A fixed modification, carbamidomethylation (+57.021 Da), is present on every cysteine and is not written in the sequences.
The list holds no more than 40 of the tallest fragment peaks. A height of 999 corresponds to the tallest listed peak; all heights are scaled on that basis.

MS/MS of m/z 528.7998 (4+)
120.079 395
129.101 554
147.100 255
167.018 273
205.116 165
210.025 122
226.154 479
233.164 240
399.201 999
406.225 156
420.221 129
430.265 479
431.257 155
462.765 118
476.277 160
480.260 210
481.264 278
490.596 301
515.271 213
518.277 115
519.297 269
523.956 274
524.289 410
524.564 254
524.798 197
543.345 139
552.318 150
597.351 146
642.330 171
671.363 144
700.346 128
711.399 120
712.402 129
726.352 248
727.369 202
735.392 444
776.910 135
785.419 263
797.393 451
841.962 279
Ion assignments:
- y2 +SV, 205.12
- y4 +PK, 430.27
- y5 +I, 543.35
- y9++, 524.29
- b6, 726.35
- b7++ +I, 420.22
- b10++ +IIK, 597.35
- b13++ +NFD, 785.42
- b13+++, 523.96
- b14++ +I, 841.96
- b9-NH3++, 524.80
- b13-NH3++, 776.91
- imm F, 120.08
Assignment: [Gln->pyro-Glu]-QDNTRKIIIKNFDIPKSV
Assignment confidence: fairly confident
Mods: cyclisation to pyroglutamate on the N-terminus
Formula: C95H158N26O28
Precursor mass error: -1.8 ppm
Share of listed intensity explained: 32%
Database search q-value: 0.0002
Taxon: Homo sapiens
Neutral mass: 2111.170 Da

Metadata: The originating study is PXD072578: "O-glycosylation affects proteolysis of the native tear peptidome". Source organism: Homo sapiens. Endogenous (native) tear fluid peptides were profiled to characterise circulating O-glycopeptides and how O-glycan proximity affects proteolytic cleavage. Tear fluid from two individual donors and one pooled sample was analysed label-free without enzymatic digestion. Sample conditions: material: tear fluid; extract: endogenous peptides (10 kDa filtrate). Peptides analyzed as is, no protease digest. Mass spectrometer: Orbitrap Eclipse. Fragmentation method: HCD.